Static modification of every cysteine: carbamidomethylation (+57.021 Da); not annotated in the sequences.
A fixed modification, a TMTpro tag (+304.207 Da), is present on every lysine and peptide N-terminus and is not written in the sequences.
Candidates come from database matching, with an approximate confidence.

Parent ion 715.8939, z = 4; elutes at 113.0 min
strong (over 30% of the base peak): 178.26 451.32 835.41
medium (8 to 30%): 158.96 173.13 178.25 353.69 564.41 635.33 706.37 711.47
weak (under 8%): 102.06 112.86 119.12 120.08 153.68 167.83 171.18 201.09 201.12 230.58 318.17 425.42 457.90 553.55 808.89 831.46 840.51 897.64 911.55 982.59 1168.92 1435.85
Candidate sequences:
  SQDAEVGDGTTSVTLLAAEFLK [fairly confident, 90%]
Elemental formula: C113[13C]14H208N26[15N]4O43; Monoisotopic mass: 2859.5363 Da; Explained intensity: 48%; Bonds covered: 9 of 21; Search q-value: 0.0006; Source protein: T-complex protein 1 subunit eta (Cct7, P80313); Protein positions: 85-106; Observed mass: 2859.546 Da; Residues the ladder does not order: S1-D3, V6-L16
Interpreted peaks: 835.41 = b5+ | 451.32 = y1+ | 711.47 = y3+ | 564.41 = y2+ | 706.37 = b4+ | 635.33 = b3+ | 173.13 = internal VT-CO | 201.09 = internal AE | 911.55 = y5+ | 840.51 = y4+ | 982.59 = y6+ | 201.12 = internal VT | 120.08 = imm. F | 102.06 = imm. E

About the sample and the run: The biological source of the sample is Mus musculus. Proteins were proteolysed with trypsin. MS instrument: Orbitrap Fusion Lumos | fragmentation: HCD.